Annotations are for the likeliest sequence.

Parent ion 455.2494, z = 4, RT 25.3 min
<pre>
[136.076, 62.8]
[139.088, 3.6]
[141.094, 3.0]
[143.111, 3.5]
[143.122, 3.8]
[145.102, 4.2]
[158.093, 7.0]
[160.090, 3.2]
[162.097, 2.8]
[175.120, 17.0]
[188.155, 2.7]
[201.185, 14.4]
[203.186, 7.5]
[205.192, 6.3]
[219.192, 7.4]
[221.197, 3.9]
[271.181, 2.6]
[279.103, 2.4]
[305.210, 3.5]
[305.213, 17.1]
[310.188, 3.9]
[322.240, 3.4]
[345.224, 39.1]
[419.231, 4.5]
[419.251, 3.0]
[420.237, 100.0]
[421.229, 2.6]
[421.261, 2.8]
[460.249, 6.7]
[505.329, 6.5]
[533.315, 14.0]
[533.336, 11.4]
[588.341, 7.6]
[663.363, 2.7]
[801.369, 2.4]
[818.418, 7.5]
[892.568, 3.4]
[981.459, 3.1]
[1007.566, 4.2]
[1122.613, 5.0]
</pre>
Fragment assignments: y1 175.120, y3 345.224, y4 460.249, y5 892.568, y6 1007.566, y7 1122.613, b1 420.237, b2 533.315, y1-NH3 158.093, y2-NH3 271.181, a2 505.329, internal DDK[iTRAQ8plex] 663.363, imm. Y 136.076, intact tag 305.213
Best hit: [iTRAQ8plex]-DLYDDK[iTRAQ8plex]DGLR, probability 0.99
Modified residues: an iTRAQ 8-plex tag on the N-terminus and an iTRAQ 8-plex tag on K6
Error: -5.2 ppm
Bond coverage: 8 of 9
From protein: Matrin-type domain-containing protein (SF3A3, A0ABI8AKW4)
Taxon: Felis catus
Measured neutral mass: 1816.968 Da
Residues whose order the peaks leave open: G8-L9

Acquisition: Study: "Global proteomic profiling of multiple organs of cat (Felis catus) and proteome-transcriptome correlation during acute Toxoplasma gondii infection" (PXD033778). Sampled organism(s): Felis catus. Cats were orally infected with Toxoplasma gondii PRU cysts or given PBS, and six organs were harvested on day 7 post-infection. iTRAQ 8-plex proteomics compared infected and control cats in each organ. Sample details: time: 7 days post-infection. Proteolytic enzyme: trypsin. Data acquired on TripleTOF 5600.